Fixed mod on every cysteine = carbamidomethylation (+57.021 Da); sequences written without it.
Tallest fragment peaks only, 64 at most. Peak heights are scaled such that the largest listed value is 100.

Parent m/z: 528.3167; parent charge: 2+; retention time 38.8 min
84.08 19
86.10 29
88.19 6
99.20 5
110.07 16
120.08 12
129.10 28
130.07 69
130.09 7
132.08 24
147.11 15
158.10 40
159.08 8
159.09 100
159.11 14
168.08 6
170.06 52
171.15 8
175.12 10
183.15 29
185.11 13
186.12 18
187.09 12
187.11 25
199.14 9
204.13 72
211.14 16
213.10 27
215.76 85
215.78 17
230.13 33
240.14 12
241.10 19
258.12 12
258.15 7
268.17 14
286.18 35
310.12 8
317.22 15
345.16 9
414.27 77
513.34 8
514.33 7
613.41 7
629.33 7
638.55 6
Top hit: WASVVVPLGK [very strong]
Mods: none
Molecular formula: C51H82N12O12
Calculated mass: 1054.6175 Da
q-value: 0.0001
Observed mass: 1054.619 Da
Order not shown by the fragments: W1-A2
Annotated peaks:
ion	m/z
Imm-W	159.09
y4	414.27
y2	204.13
internal SVV	286.18
a2	230.13
Imm-L/I	86.10
y1-H2O	129.10
y2-NH3	187.11
Imm-K-NH3	84.08
y2-H2O	186.12
y1	147.11
y3	317.22
internal PLG	268.17
b2	258.12
b3	345.16
y5	513.34
y1-NH3	130.09

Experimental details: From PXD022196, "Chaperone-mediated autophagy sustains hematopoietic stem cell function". The biological material was derived from Mus musculus. Sample conditions: material: LSK cells (Lin- Sca-1+ c-Kit+ hematopoietic stem and progenitor cells); method: GeLC-MS/MS, Q Exactive HF, positive ion mode; fraction: gel band 04. The protease used was trypsin.